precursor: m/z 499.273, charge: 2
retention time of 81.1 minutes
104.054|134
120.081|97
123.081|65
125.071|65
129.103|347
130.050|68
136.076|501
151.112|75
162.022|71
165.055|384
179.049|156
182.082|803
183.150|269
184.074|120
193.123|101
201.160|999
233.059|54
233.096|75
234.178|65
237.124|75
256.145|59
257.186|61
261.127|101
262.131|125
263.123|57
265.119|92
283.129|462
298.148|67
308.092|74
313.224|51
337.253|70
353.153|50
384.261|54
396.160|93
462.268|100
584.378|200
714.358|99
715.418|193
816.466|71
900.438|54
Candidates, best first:
#1 KALASLMTY | firm, 99%
Modified residues: none; Explained intensity: 40%; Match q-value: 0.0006; Protein: Glutamate dehydrogenase 1, mitochondrial (Glud1, P26443); Organism: Mus musculus; Stretches of unproven order: K1-L3, S5-L6
Interpreted peaks: M immonium (104.05); Y immonium (136.08); y1+ (182.08); y2-H2O+ (265.12); y2+ (283.13); b3+ (313.22); b4+ (384.26); y3-H2O+ (396.16); b6+ (584.38); b7+ (715.42); b8+ (816.47)

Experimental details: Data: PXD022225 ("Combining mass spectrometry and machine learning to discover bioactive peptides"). The specimen is from Mus musculus. The peptides were measured without protease digestion. Tandem mass spectra were obtained by HCD.